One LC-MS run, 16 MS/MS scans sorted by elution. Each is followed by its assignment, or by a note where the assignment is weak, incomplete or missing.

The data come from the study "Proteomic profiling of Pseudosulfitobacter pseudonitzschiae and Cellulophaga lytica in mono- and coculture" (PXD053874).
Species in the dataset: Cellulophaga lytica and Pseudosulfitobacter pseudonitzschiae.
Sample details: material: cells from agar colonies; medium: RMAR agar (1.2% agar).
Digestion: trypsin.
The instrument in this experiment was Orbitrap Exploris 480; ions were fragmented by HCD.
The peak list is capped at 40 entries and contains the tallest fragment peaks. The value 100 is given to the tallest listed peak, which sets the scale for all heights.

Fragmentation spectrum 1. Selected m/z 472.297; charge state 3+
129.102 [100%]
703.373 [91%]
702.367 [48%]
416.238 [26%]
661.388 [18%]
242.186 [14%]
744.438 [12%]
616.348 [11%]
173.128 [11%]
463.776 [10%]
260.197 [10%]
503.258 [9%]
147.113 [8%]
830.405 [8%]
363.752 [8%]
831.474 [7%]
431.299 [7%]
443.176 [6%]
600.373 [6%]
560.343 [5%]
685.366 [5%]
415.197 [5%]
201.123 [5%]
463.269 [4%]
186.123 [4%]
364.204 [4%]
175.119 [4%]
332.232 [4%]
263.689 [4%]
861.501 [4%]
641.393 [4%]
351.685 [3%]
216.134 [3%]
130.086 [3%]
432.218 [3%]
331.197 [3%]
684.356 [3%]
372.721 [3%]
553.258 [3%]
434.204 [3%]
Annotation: 147.11 -> y1 +K; 332.23 -> y3 +GK; 431.30 -> y4 +V; 560.34 -> y5 +E; 661.39 -> y6 +T; 331.20 -> y6 2+; 861.50 -> y8 +SI; 600.37 -> y11 2+ +KPI; 216.13 -> b2 +SK; 641.39 -> b6; 129.10 -> y1-H2O; 130.09 -> y1-NH3
Candidates, best first: {"SKKPISITEVGKK": "90%"}
Share of listed intensity explained: 34%; From protein: Transcriptional regulator, LysR family (Celly_2508, F0RI44); Taxon: Cellulophaga lytica; Neutral mass: 1413.869 Da

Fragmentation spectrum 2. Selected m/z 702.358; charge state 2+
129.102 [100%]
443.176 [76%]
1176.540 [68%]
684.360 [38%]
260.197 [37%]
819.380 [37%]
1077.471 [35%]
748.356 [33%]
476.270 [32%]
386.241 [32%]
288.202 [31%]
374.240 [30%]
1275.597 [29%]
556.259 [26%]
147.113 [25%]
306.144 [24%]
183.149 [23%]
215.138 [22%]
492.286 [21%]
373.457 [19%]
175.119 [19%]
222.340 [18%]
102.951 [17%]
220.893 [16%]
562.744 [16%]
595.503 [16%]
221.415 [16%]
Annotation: 147.11 -> y1 +K; 260.20 -> y2 +L; 374.24 -> y3 +N; 819.38 -> y8; 1077.47 -> y10 +EE; 1176.54 -> y11 +V; 1275.60 -> y12 +V; 129.10 -> y1-H2O
Candidates, best first: {"KVVEEAGDSDNLK": "99%"}
Share of listed intensity explained: 42%; From protein: DNA-directed RNA polymerase subunit beta' (rpoC, F0RA29); Taxon: Cellulophaga lytica; Neutral mass: 1402.701 Da

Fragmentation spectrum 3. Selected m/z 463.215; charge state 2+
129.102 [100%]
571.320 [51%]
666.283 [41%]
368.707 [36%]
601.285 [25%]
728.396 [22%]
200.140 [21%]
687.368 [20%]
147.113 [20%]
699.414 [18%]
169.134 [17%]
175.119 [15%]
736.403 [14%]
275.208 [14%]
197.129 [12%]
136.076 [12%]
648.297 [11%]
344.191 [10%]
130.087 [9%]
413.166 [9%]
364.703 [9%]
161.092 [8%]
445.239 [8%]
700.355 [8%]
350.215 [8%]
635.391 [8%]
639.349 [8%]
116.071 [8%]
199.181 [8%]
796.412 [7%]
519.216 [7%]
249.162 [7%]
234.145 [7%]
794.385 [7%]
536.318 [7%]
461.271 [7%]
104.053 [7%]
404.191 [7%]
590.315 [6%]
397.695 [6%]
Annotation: 175.12 -> y1 +R; 404.19 -> y3 +ND; 519.22 -> y4 +D; 666.28 -> y5 +F; 794.39 -> y6 +K; 397.70 -> y6 2+; 104.05 -> M immonium
Candidates, best first: {"MKFDNDR": "90%"}
Share of listed intensity explained: 14%; From protein: Transcriptional regulator, AsnC family (Celly_0912, F0RDJ6); Taxon: Cellulophaga lytica; Neutral mass: 924.415 Da
Looks chimeric with: KLEDDVPEADKK, 3+, precursor 462.91. Ions: 147.11 -> y1; 275.21 -> y2; 461.27 -> y4; 590.32 -> y5; 601.29 -> b5; 687.37 -> y6; 700.36 -> b6

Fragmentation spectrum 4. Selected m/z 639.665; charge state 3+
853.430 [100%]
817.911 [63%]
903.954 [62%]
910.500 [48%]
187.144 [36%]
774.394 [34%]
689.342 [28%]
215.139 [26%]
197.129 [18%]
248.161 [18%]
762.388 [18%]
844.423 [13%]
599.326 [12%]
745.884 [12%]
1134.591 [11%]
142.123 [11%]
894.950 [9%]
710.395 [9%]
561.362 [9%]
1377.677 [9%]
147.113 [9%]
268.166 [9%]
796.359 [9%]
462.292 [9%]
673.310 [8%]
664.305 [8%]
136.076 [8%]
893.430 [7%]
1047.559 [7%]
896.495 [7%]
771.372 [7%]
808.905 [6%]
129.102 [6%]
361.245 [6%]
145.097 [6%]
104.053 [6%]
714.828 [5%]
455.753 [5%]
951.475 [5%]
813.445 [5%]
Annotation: 147.11 -> y1 +K; 710.40 -> y7; 896.50 -> y9 +SV; 599.33 -> b6; 762.39 -> b7 +Y; 893.43 -> b8 +M; 129.10 -> y1-H2O; 104.05 -> M immonium; 136.08 -> Y immonium
Candidates, best first: {"RATQAAYMQSVAGHQAVK": "90%"}
Share of listed intensity explained: 12%; From protein: RND efflux system, outer membrane lipoprotein, NodT family (Celly_2347, F0RGW2); Taxon: Cellulophaga lytica; Neutral mass: 1915.973 Da

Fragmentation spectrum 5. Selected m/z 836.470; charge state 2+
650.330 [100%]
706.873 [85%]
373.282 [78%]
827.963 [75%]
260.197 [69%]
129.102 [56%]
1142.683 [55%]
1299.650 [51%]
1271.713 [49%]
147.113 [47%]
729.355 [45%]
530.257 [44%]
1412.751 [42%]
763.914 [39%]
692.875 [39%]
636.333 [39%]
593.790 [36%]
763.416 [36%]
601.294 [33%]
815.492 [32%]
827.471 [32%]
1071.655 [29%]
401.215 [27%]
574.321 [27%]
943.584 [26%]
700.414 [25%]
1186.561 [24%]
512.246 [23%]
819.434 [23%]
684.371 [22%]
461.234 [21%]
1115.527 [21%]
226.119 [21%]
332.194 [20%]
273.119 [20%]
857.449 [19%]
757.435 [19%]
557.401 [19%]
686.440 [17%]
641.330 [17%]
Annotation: 147.11 -> y1 +K; 260.20 -> y2 +L; 373.28 -> y3 +L; 557.40 -> y5 +AI; 686.44 -> y6 +E; 815.49 -> y7 +E; 943.58 -> y8 +K; 1071.66 -> y9 +Q; 1142.68 -> y10 +A; 1271.71 -> y11 +E; 700.41 -> y12 2+ +K; 757.44 -> y13 2+ +N; 273.12 -> b3 +TGN; 401.22 -> b4 +K; 530.26 -> b5 +E; 601.29 -> b6 +A; 729.36 -> b7 +Q; 857.45 -> b8 +K; 1115.53 -> b10 +EE; 1186.56 -> b11 +A; 593.79 -> b11 2+; 1299.65 -> b12 +I; 650.33 -> b12 2+; 1412.75 -> b13 +L; 706.87 -> b13 2+; 763.42 -> b14 2+ +L; 129.10 -> y1-H2O; 512.25 -> b5-H2O; 641.33 -> b12-H2O 2+; 827.47 -> p-H2O 2+; 827.96 -> p-NH3 2+; 763.91 -> b14 2+ iso1
Candidates, best first: {"TGNKEAQKEEAILLK": "99%"}
Share of listed intensity explained: 86%; From protein: Ribosome-binding ATPase YchF (ychF, F0RCS1); Taxon: Cellulophaga lytica; Neutral mass: 1670.925 Da

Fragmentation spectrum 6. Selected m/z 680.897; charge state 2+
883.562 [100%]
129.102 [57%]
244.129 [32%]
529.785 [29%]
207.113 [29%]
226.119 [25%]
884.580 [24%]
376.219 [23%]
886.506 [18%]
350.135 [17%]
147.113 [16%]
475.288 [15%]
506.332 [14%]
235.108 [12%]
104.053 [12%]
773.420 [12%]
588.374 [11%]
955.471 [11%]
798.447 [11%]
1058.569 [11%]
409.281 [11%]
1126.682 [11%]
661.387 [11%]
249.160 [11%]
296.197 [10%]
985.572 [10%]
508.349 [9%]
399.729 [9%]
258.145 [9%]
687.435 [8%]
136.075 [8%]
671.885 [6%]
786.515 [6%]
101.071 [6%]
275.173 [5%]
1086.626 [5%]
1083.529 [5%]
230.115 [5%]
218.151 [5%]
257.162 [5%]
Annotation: 147.11 -> y1 +K; 275.17 -> y2 +Q; 376.22 -> y3 +T; 475.29 -> y4 +V; 588.37 -> y5 +I; 687.44 -> y6 +V; 786.52 -> y7 +V; 883.56 -> y8 +P; 506.33 -> y9 2+ +K; 1126.68 -> y10 +D; 235.11 -> b2 +SF; 350.14 -> b3 +D; 773.42 -> b7; 886.51 -> b8 +I; 985.57 -> b9 +V; 1086.63 -> b10 +T; 129.10 -> y1-H2O; 257.16 -> y2-H2O; 258.15 -> y2-NH3; 207.11 -> a2; 671.89 -> p-H2O 2+; 230.12 -> int. TQ; 244.13 -> int. DK; 296.20 -> int. PVV; 409.28 -> int. PVVI; 508.35 -> int. PVVIV; 101.07 -> Q immonium
Candidates, best first: {"SFDKPVVIVTQK": "99%"}
Share of listed intensity explained: 73%; From protein: Putative aminopeptidase (Celly_0601, F0RAP3); Taxon: Cellulophaga lytica; Neutral mass: 1359.779 Da

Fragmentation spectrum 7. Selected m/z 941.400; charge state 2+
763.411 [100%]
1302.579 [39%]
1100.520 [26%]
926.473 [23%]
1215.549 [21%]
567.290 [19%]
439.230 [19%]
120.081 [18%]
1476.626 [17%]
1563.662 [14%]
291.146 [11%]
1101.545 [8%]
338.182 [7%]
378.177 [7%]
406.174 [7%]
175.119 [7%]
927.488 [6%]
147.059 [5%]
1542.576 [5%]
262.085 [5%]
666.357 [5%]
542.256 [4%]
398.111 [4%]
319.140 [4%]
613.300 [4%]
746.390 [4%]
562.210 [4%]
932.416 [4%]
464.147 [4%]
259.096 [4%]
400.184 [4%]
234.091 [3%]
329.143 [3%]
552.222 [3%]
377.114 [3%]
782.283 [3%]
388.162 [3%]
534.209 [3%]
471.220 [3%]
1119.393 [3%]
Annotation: 175.12 -> y1 +R; 338.18 -> y2 +Y; 439.23 -> y3 +T; 567.29 -> y4 +Q; 666.36 -> y5 +V; 763.41 -> y6 +P; 926.47 -> y7 +Y; 1100.52 -> y8 +C[+71.0371]; 1215.55 -> y9 +D; 1302.58 -> y10 +S; 1476.63 -> y11 +C[+71.0371]; 1563.66 -> y12 +S; 319.14 -> b4; 406.17 -> b5 +S; 782.28 -> b8 +C[+71.0371]SD; 1119.39 -> b10 +C[+71.0371]Y; 746.39 -> y6-NH3; 542.26 -> y8-NH3 2+; 388.16 -> b5-H2O; 562.21 -> b6-H2O; 291.15 -> a4; 378.18 -> a5; 234.09 -> int. SC[+71.0371]-CO; 262.09 -> int. SC[+71.0371]; 377.11 -> int. C[+71.0371]SD; 464.15 -> int. SC[+71.0371]SD; 120.08 -> F immonium
Candidates, best first: {"GGGFSC[+71.0371]SDC[+71.0371]YPVQTYR": "90%"}
From protein: Na-Ca exchanger/integrin-beta4 (Celly_0517, F0RA23); Taxon: Cellulophaga lytica; Neutral mass: 1880.785 Da

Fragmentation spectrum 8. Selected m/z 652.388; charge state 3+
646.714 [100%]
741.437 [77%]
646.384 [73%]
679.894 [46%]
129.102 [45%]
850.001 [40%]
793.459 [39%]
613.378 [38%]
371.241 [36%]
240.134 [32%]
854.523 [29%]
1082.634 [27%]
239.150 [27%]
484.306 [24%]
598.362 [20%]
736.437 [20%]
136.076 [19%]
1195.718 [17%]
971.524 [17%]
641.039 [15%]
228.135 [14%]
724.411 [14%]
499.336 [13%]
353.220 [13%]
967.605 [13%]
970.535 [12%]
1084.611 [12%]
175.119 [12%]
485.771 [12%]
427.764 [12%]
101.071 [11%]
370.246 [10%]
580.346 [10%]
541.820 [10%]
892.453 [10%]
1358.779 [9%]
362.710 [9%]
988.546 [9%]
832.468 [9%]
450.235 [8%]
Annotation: 175.12 -> y1 +R; 371.24 -> y3 +PV; 499.34 -> y4 +K; 613.38 -> y5 +N; 741.44 -> y6 +Q; 854.52 -> y7 +I; 427.76 -> y7 2+; 967.61 -> y8 +L; 484.31 -> y8 2+; 1082.63 -> y9 +D; 541.82 -> y9 2+; 1195.72 -> y10 +L; 598.36 -> y10 2+; 1358.78 -> y11 +Y; 679.89 -> y11 2+; 736.44 -> y12 2+ +L; 793.46 -> y13 2+ +N; 850.00 -> y14 2+ +I; 370.25 -> b3 +QKI; 988.55 -> b8; 724.41 -> y6-NH3; 362.71 -> y6-NH3 2+; 239.15 -> b2-H2O; 240.13 -> b2-NH3; 353.22 -> b3-NH3; 580.35 -> b5-NH3; 970.54 -> b8-H2O; 971.52 -> b8-NH3; 485.77 -> b8-H2O 2+; 1084.61 -> b9-NH3; 101.07 -> a1; 646.38 -> p-H2O 3+; 646.71 -> p-NH3 3+; 228.14 -> int. IN; 136.08 -> Y immonium
Candidates, best first: {"QKINLYLDLIQNKPVR": "99%"}
Share of listed intensity explained: 91%; From protein: Acetyl-coenzyme A carboxylase carboxyl transferase subunit beta (accD, F0RB84); Taxon: Cellulophaga lytica; Neutral mass: 1954.142 Da

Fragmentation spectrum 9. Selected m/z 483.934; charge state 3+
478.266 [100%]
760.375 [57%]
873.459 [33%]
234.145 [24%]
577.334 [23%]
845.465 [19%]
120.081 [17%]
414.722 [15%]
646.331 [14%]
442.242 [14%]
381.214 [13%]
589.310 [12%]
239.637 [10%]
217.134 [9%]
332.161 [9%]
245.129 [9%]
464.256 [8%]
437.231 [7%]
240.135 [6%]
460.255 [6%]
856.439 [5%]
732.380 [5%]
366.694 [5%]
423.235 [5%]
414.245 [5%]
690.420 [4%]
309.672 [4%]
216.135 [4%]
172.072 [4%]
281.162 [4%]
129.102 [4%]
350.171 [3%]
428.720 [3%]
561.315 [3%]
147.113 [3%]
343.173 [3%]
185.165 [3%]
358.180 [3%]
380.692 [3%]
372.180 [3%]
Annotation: 147.11 -> y1 +K; 234.15 -> y2 +S; 381.21 -> y3 +F; 478.27 -> y4 +P; 239.64 -> y4 2+; 577.33 -> y5 +V; 690.42 -> y6 +L; 343.17 -> b3 +GRE; 442.24 -> b4 +V; 589.31 -> b5 +F; 646.33 -> b6 +G; 760.38 -> b7 +N; 380.69 -> b7 2+; 873.46 -> b8 +L; 437.23 -> b8 2+; 129.10 -> y1-H2O; 216.14 -> y2-H2O; 460.26 -> y4-H2O; 372.18 -> b7-NH3 2+; 856.44 -> b8-NH3; 428.72 -> b8-NH3 2+; 414.25 -> a4; 561.32 -> a5; 732.38 -> a7; 845.47 -> a8; 172.07 -> int. GN; 217.13 -> int. PF-CO; 245.13 -> int. PF; 332.16 -> int. PFS; 120.08 -> F immonium
Candidates, best first: {"GREVFGNLVPFSK": "99%"}
Share of listed intensity explained: 88%; From protein: Uncharacterized protein (Celly_3159, F0RE21); Taxon: Cellulophaga lytica; Neutral mass: 1448.780 Da

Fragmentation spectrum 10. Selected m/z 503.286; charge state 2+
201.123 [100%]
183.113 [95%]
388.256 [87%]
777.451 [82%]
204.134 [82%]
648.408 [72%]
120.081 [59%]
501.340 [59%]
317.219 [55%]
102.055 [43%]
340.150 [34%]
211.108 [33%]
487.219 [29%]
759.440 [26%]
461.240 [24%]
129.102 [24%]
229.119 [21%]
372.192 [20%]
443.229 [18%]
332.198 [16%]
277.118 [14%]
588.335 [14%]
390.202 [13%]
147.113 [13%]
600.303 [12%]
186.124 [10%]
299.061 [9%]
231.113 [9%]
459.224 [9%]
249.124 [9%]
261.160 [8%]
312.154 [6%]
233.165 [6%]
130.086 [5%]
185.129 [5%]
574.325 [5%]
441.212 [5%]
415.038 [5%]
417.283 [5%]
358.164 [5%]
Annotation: 147.11 -> y1 +K; 204.13 -> y2 +G; 317.22 -> y3 +I; 388.26 -> y4 +A; 501.34 -> y5 +L; 648.41 -> y6 +F; 777.45 -> y7 +E; 229.12 -> b2 +EV; 358.16 -> b3 +E; 129.10 -> y1-H2O; 130.09 -> y1-NH3; 186.12 -> y2-H2O; 759.44 -> y7-H2O; 211.11 -> b2-H2O; 340.15 -> b3-H2O; 487.22 -> b4-H2O; 600.30 -> b5-H2O; 102.06 -> a1; 201.12 -> a2; 185.13 -> int. LA; 233.17 -> int. FL-CO; 249.12 -> int. EF-CO; 261.16 -> int. FL; 277.12 -> int. EF; 332.20 -> int. FLA; 372.19 -> int. EFL-H2O; 390.20 -> int. EFL; 461.24 -> int. EFLA; 120.08 -> F immonium
Candidates, best first: {"EVEFLAIGK": "99%"}
Share of listed intensity explained: 84%; From protein: ATP synthase gamma chain (atpG, F0RHV6); Taxon: Cellulophaga lytica; Neutral mass: 1004.557 Da

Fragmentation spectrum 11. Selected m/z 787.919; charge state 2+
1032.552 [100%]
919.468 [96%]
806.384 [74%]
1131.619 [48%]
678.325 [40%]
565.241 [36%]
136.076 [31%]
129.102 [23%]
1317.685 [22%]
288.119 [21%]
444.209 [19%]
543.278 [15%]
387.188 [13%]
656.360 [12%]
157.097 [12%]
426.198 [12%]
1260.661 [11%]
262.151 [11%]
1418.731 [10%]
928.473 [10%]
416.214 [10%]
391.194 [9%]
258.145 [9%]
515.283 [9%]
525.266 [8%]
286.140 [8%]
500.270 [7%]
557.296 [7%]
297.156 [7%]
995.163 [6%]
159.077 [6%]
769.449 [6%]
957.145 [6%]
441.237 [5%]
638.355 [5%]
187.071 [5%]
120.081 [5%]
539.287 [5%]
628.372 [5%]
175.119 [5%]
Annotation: 175.12 -> y1 +R; 262.15 -> y2 +S; 391.19 -> y3 +E; 565.24 -> y4 +C[+71.0371]; 678.33 -> y5 +L; 806.38 -> y6 +Q; 919.47 -> y7 +L; 1032.55 -> y8 +L; 1131.62 -> y9 +V; 1260.66 -> y10 +E; 1317.69 -> y11 +G; 1418.73 -> y12 +T; 157.10 -> b2 +GV; 258.15 -> b3 +T; 444.21 -> b5 +GE; 543.28 -> b6 +V; 656.36 -> b7 +L; 769.45 -> b8 +L; 297.16 -> b4-H2O; 426.20 -> b5-H2O; 525.27 -> b6-H2O; 638.36 -> b7-H2O; 129.10 -> a2; 416.21 -> a5; 515.28 -> a6; 159.08 -> int. TG; 187.07 -> int. GE; 286.14 -> int. GEV; 288.12 -> int. TGE; 387.19 -> int. VTGE
Candidates, best first: {"GVTGEVLLQLC[+71.0371]ESR": "90%"}
From protein: Small ribosomal subunit protein uS4 (rpsD, F0RF17); Taxon: Cellulophaga lytica; Neutral mass: 1573.823 Da

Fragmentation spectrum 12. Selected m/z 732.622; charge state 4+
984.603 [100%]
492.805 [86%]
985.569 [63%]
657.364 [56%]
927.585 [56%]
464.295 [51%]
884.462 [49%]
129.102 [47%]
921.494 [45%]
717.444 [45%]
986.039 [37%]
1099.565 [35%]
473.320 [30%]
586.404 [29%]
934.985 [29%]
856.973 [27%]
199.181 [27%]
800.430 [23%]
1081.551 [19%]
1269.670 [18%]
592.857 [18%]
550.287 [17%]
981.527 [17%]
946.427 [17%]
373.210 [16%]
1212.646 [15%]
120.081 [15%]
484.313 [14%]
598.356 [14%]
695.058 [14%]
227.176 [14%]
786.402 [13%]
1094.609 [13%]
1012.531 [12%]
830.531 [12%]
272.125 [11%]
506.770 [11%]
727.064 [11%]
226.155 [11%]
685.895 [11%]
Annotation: 373.21 -> y3 +PKE; 598.36 -> y5 +PK; 884.46 -> y16 2+; 934.99 -> y17 2+ +T; 946.43 -> b9; 120.08 -> F immonium
Candidates, best first: {"IGDFNVDNAITPADFHTTVLGMPKPKE": "60%", "anything else": "40%"}
Neutral mass: 2926.459 Da
Looks chimeric with: LLKELNDADSIGPIMLGLRK, 3+, precursor 732.76. Ions: 227.18 -> b2; 473.32 -> y4; 484.31 -> b4; 586.40 -> y5; 717.44 -> y6; 830.53 -> y7; 927.59 -> y8; 984.60 -> y9; 1012.53 -> b9; 1099.57 -> b10; 1212.65 -> b11; 1269.67 -> b12

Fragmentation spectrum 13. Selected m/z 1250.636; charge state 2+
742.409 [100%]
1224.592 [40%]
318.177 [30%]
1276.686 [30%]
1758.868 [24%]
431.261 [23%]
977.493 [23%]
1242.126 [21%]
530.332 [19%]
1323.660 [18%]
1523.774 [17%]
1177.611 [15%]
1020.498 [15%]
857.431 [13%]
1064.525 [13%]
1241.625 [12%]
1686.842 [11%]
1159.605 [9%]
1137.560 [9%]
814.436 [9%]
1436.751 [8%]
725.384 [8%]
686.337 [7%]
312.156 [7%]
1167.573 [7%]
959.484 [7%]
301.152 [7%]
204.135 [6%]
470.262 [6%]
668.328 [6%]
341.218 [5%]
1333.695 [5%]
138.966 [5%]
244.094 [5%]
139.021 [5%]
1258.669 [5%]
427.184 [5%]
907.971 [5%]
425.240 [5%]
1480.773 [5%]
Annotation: 204.14 -> y2 +GK; 318.18 -> y3 +N; 431.26 -> y4 +I; 530.33 -> y5 +V; 742.41 -> y7 +PD; 857.43 -> y8 +D; 1020.50 -> y9 +Y; 1167.57 -> y10 +F; 1224.59 -> y11 +G; 1323.66 -> y12 +V; 1436.75 -> y13 +L; 1523.77 -> y14 +S; 1686.84 -> y15 +Y; 907.97 -> y16 2+ +K; 1137.56 -> y20 2+; 341.22 -> b3 +LLN; 470.26 -> b4 +E; 686.34 -> b6 +SE; 814.44 -> b7 +K; 977.49 -> b8 +Y; 1064.53 -> b9 +S; 1177.61 -> b10 +L; 1276.69 -> b11 +V; 1333.70 -> b12 +G; 1480.77 -> b13 +F; 1758.87 -> b15 +YD; 301.15 -> y3-NH3; 725.38 -> y7-NH3; 668.33 -> b6-H2O; 959.48 -> b8-H2O; 1159.61 -> b10-H2O; 1258.67 -> b11-H2O; 1241.63 -> p-H2O 2+; 1242.13 -> p-NH3 2+; 244.09 -> int. NE; 312.16 -> int. PDV; 425.24 -> int. PDVI; 427.18 -> int. DPDV
Candidates, best first: {"LLNESEKYSLVGFYDPDVINGK": "99%"}
Share of listed intensity explained: 98%; From protein: Oxidoreductase domain protein (Celly_3276, F0RF76); Taxon: Cellulophaga lytica; Neutral mass: 2499.257 Da

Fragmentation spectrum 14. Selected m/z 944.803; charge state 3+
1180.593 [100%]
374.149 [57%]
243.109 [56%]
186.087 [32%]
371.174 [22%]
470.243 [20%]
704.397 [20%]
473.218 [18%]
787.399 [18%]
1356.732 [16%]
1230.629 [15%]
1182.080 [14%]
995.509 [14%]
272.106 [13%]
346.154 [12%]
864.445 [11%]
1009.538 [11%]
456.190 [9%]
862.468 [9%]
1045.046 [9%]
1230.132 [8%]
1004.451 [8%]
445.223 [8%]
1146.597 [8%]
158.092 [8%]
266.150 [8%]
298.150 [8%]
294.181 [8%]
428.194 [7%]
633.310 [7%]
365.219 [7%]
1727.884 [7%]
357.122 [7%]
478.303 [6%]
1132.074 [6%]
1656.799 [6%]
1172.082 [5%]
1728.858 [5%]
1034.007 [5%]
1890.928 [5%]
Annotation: 294.18 -> y2 +FK; 365.22 -> y3 +A; 478.30 -> y4 +L; 704.40 -> y6 +PE; 862.47 -> y8 +SA; 1009.54 -> y9 +F; 1146.60 -> y10 +H; 1356.73 -> y12 +PL; 1727.88 -> y16; 864.45 -> y16 2+; 1890.93 -> y17 +Y; 995.51 -> y18 2+ +V; 1045.05 -> y19 2+ +V; 1132.07 -> y20 2+ +C[+71.0371]; 1180.59 -> y21 2+ +P; 1230.13 -> y22 2+ +V; 186.09 -> b2 +NA; 243.11 -> b3 +G; 374.15 -> b4 +M; 473.22 -> b5 +V; 1172.08 -> y21-NH3 2+; 357.12 -> b4-NH3; 456.19 -> b5-NH3; 158.09 -> a2; 346.15 -> a4; 445.22 -> a5; 272.11 -> int. PC[+71.0371]; 371.17 -> int. VPC[+71.0371]; 470.24 -> int. VPC[+71.0371]V; 633.31 -> int. PC[+71.0371]VVY; 1230.63 -> y22 2+ iso1
Candidates, best first: {"NAGMVPC[+71.0371]VVYGGEQPLHFSAPELAFK": "90%"}
From protein: Large ribosomal subunit protein bL25 (rplY, F0RBH4); Taxon: Cellulophaga lytica; Neutral mass: 2831.387 Da

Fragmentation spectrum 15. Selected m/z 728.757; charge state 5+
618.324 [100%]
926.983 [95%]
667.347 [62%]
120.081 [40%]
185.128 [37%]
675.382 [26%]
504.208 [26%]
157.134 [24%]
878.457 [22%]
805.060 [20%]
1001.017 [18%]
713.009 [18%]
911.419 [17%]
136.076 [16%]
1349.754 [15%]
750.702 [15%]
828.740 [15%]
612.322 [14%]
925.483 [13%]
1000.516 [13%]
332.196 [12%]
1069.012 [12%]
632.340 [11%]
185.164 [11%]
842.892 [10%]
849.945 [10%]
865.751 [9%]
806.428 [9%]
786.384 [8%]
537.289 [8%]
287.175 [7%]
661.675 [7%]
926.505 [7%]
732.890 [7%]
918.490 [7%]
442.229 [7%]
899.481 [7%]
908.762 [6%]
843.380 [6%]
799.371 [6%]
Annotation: 537.29 -> y4; 799.37 -> y13 2+; 842.89 -> y14 2+ +S; 911.42 -> y15 2+ +H; 1069.01 -> y18 2+ +TTI; 713.01 -> y18 3+; 750.70 -> y19 3+ +I; 805.06 -> y20 3+ +Y; 828.74 -> y21 3+ +A; 442.23 -> b4; 786.38 -> b7 +LC[+71.0371]G; 899.48 -> b8 +I; 185.16 -> a2; 136.08 -> Y immonium
Candidates, best first: {"VINDLC[+71.0371]GIEQAYITTIHSYTTDQSLHDQPHR": "90%"}
From protein: Glyceraldehyde-3-phosphate dehydrogenase, type I (Celly_0589, F0RAN1); Taxon: Cellulophaga lytica; Neutral mass: 3638.749 Da

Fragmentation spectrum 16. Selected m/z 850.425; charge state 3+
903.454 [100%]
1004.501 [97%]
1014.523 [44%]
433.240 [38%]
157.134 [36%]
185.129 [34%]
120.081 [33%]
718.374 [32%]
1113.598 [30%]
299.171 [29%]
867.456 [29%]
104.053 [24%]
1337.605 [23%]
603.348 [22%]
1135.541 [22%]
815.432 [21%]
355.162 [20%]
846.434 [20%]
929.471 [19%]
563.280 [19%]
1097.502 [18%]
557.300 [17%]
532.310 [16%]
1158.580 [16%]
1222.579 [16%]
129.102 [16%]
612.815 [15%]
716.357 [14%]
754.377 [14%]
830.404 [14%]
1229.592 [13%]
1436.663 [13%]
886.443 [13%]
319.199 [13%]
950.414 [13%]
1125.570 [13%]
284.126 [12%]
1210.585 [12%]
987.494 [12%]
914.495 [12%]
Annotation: 319.20 -> y3 +TAK; 433.24 -> y4 +N; 532.31 -> y5 +V; 603.35 -> y6 +A; 718.37 -> y7 +D; 846.43 -> y8 +Q; 903.45 -> y9 +G; 1004.50 -> y10 +T; 1135.54 -> y11 +M; 1222.58 -> y12 +S; 1337.61 -> y13 +D; 1436.66 -> y14 +V; 185.13 -> b2 +AI; 299.17 -> b3 +N; 754.38 -> b7; 867.46 -> b8 +L; 1014.52 -> b9 +F; 1113.60 -> b10 +V; 129.10 -> y1-H2O; 157.13 -> a2; 355.16 -> int. PQE; 104.05 -> M immonium; 120.08 -> F immonium
Candidates, best first: {"AINPQETLFVVDSMTGQDAVNTAK": "99%"}
Share of listed intensity explained: 74%; From protein: Signal recognition particle protein (ffh, F0RF31); Taxon: Cellulophaga lytica; Neutral mass: 2548.253 Da